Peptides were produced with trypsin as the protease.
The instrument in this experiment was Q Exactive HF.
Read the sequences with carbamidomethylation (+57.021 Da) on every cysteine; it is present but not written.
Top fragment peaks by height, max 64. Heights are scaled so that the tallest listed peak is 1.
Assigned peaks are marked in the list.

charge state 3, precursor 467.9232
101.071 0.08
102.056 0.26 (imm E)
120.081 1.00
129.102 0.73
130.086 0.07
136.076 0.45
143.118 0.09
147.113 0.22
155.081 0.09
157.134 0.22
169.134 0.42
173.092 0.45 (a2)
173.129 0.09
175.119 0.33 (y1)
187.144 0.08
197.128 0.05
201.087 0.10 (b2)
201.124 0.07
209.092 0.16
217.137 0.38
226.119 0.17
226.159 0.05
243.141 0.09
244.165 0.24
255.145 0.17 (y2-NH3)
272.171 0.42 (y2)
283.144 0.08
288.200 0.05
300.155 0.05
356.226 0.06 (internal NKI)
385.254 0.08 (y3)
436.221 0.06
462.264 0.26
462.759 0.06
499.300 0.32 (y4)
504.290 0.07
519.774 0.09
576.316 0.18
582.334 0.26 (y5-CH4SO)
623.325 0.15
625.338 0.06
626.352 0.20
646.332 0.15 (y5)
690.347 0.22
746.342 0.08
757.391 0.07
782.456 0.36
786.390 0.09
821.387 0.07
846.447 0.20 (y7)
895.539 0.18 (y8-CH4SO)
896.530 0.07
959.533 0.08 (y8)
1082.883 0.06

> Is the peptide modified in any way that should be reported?
Yes, namely oxidation on M8.

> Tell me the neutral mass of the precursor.
That works out to 1400.748 Da: (m/z − 1.00728) × 3.

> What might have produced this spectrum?
AENKISIM(+15.99)NLPR
Assignment confidence: secure

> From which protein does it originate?
Aminopeptidase (DPMN_193970, A0A9D3Y1E4), residues 281 to 292.

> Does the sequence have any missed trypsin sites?
Yes, 1: after K4.

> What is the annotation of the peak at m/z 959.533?
m/z 959.533 is due to y8, that is, the last 8 residues (ISIMNLPR), charge 1+.

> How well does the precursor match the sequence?
Theoretical m/z = 467.9221, thus error = +2.3 ppm.